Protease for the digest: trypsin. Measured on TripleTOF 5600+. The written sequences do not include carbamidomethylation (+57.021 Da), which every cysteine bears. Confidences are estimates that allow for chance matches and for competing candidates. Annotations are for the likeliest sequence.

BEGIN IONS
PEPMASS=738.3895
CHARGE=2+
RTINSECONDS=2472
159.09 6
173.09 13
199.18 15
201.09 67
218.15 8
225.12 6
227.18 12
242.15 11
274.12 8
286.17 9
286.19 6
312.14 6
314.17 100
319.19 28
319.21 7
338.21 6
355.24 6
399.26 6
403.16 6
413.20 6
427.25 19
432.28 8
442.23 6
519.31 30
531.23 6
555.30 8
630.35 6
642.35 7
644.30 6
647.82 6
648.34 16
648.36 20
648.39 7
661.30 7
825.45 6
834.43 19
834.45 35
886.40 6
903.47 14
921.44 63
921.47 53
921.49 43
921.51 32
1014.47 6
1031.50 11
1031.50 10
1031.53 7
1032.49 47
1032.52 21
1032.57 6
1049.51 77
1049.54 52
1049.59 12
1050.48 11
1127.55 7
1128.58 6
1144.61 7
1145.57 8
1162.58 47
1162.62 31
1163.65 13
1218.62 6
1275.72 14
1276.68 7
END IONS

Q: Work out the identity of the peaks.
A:
218.15,y2 +AK
319.19,y3 +T
432.28,y4 +L
519.31,y5 +S
648.36,y6 +E
834.43,y7 +W
921.47,y8 +S
1049.51,y9 +Q
1162.62,y10 +L
1275.72,y11 +I
201.09,b2 +AE
314.17,b3 +I
427.25,b4 +L
555.30,b5 +Q
642.35,b6 +S
630.35,y6-H2O
903.47,y8-H2O
1031.53,y9-H2O
1032.49,y9-NH3
1144.61,y10-H2O
1145.57,y10-NH3
173.09,a2
286.17,a3
399.26,a4
227.18,internal IL
242.15,internal LQ
403.16,internal SWE
159.09,W immonium

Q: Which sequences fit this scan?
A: AEILQSWESLTAK [0.99]